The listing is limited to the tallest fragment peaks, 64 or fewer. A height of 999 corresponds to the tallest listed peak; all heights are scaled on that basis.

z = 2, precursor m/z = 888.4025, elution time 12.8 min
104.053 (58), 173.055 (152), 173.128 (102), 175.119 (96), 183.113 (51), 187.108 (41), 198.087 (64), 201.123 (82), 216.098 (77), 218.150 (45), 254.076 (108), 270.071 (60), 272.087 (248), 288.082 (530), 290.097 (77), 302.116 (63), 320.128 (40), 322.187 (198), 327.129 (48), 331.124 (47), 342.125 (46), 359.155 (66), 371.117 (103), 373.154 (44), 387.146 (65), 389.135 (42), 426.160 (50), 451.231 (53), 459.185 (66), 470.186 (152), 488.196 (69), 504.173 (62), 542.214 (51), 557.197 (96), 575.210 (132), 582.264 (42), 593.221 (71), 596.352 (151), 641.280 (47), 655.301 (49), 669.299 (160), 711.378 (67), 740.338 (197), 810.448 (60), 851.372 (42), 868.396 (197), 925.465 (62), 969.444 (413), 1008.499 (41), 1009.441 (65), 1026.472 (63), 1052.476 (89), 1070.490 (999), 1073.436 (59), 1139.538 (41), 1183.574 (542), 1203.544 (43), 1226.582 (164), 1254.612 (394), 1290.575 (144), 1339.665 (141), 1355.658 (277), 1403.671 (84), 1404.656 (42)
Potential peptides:
1) DSSMTAITTQASMEFR: 0.99
Modifications: none | Share of listed intensity explained: 55% | Backbone bonds with an ion: 13 of 15 | Precursor neutral mass: 1774.790 Da
Annotated peaks: 175.12 = y1 +R; 322.19 = y2 +F; 451.23 = y3 +E; 582.26 = y4 +M; 669.30 = y5 +S; 740.34 = y6 +A; 868.40 = y7 +Q; 969.44 = y8 +T; 1070.49 = y9 +T; 1183.57 = y10 +I; 1254.61 = y11 +A; 1355.66 = y12 +T; 290.10 = b3 +DSS; 593.22 = b6 +MTA; 851.37 = y7-NH3; 1052.48 = y9-H2O; 272.09 = b3-H2O; 504.17 = b5-H2O; 575.21 = b6-H2O; 302.12 = int. SMT-H2O; 320.13 = int. SMT; 104.05 = Imm-M

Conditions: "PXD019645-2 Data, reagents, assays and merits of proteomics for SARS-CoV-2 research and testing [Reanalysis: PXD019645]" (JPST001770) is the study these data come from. Proteins were cut into peptides with trypsin. Acquired on Orbitrap Fusion Lumos.